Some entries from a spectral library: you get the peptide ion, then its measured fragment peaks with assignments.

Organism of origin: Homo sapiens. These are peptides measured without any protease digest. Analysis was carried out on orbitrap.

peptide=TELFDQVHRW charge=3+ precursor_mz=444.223
120.081/9999 (imm F), 123.081/903, 129.103/4746, 130.087/616, 132.102/836,
136.076/3806, 140.071/2976, 147.113/620, 159.092/2534 (imm W), 169.087/1084,
173.129/1761, 175.120/732, 185.092/1416, 188.071/2722, 197.129/753,
201.124/1037, 203.103/5580 (a2), 205.098/687 (y1), 213.088/559 (b2-H2O), 215.140/1910 (EL-CO internal),
221.129/504, 223.097/594, 231.098/2428 (b2), 233.166/2235 (LF-CO internal), 235.109/468 (FD-CO internal),
243.135/498 (EL internal), 244.094/925 (DQ internal), 259.123/1039, 261.163/461 (LF internal), 263.104/709 (FD internal),
277.142/1367, 294.167/548 (HR internal), 312.178/693, 317.146/547, 328.249/495,
335.124/1211, 344.171/450 (y2-NH3), 354.191/548, 359.030/525, 361.199/2071 (y2),
363.181/417, 381.193/412, 391.162/562 (FDQ internal), 409.187/673, 479.261/417,
481.232/613 (y3-NH3), 498.259/4392 (y3), 539.307/608, 590.270/607, 597.328/3076 (y4),
636.322/492, 654.334/1078, 708.359/3825 (y5-NH3), 725.387/3862 (y5), 800.449/564,
801.404/715, 823.385/1052 (y6-NH3), 828.436/931, 840.414/8090 (y6), 984.560/1787,
987.482/5244 (y7), 1012.558/1074, 1097.644/1592, 1230.663/505
How sure: 0.99

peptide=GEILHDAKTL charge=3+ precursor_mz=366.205
120.081/4039, 123.081/625, 124.040/1535, 129.103/9999, 130.050/675,
132.102/4866 (y1), 136.076/1861, 141.066/4990, 157.134/1593, 159.077/5454 (a2),
166.062/777, 173.129/867, 181.061/1001, 185.129/936, 187.072/2162 (b2),
197.129/2077, 199.181/1650, 200.140/682, 201.088/612, 215.140/1699 (y2-H2O),
217.083/3086, 226.156/723, 233.150/1830 (y2), 245.078/739, 246.123/596,
251.151/1677, 253.094/3070, 257.124/978, 268.136/697, 270.193/1739,
274.188/788, 278.146/794, 303.146/750, 306.122/842, 308.119/781,
319.685/965, 324.131/1251 (HDA internal), 348.151/969, 348.183/680, 364.234/864 (ILH internal),
373.234/785, 373.257/1665, 382.137/829, 395.696/615, 401.235/2716,
416.216/804 (DAKT internal), 437.217/955 (LHDA internal), 452.227/1914 (HDAK internal), 472.325/2188, 517.253/1092,
547.310/1357 (y5), 553.273/1520, 565.311/628, 571.286/1891, 590.297/1321,
600.423/920, 626.385/748, 648.341/898, 666.359/2048 (y6-H2O), 684.371/8409 (y6),
720.378/834, 732.344/1555, 797.456/1954 (y7), 852.344/907
How sure: 0.99